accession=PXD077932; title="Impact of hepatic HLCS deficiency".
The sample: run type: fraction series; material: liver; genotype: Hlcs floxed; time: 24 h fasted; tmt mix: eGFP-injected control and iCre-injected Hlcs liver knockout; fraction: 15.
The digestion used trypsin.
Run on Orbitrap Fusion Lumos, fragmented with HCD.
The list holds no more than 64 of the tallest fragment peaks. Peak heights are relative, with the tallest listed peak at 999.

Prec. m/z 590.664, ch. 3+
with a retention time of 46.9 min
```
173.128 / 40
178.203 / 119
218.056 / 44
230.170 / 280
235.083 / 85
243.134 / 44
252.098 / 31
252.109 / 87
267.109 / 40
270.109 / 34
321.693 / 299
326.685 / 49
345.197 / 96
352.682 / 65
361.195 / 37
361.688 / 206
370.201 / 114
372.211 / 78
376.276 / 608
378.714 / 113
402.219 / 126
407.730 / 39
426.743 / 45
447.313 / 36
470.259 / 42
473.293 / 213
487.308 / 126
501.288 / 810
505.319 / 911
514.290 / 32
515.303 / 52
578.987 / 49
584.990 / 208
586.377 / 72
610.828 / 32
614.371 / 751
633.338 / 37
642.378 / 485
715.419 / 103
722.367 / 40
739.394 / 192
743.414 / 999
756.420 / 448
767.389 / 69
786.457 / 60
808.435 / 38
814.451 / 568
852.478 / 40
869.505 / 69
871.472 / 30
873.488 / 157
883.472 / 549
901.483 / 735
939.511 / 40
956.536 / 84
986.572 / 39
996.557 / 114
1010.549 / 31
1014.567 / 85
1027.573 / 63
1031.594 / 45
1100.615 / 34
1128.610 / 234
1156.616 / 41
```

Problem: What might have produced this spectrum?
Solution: (+229.16)-DGVIEASINHEK(+229.16)
Probability: 99%

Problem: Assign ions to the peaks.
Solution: [(230.170, "whole tag"), (243.134, "int. IE"), (252.109, "int. NH"), (267.109, "int. HE"), (321.693, "y3^2"), (345.197, "b1"), (370.201, "y4-17^2"), (376.276, "y1"), (378.714, "y4^2"), (402.219, "b2"), (426.743, "y5-17^2"), (470.259, "y6-17^2"), (473.293, "a3"), (487.308, "y2-18"), (501.288, "b3"), (505.319, "y2"), (514.290, "y7^2"), (584.990, "parent-17^3"), (586.377, "a4"), (614.371, "b4"), (633.338, "b10^2"), (642.378, "y3"), (715.419, "a5"), (739.394, "y4-17"), (743.414, "b5"), (756.420, "y4"), (786.457, "a6"), (814.451, "b6"), (852.478, "y5-17"), (869.505, "y5"), (873.488, "a7"), (883.472, "b7-18"), (901.483, "b7"), (939.511, "y6-17"), (956.536, "y6"), (986.572, "a8"), (996.557, "b8-18"), (1010.549, "y7-17"), (1014.567, "b8"), (1027.573, "y7"), (1100.615, "a9"), (1128.610, "b9"), (1156.616, "y8")]

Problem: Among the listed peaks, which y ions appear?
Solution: y1, y2, y3, y4, y5, y6, y7 and y8.

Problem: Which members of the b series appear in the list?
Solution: b1, b2, b3, b4, b5, b6, b7, b8, b9 and b10.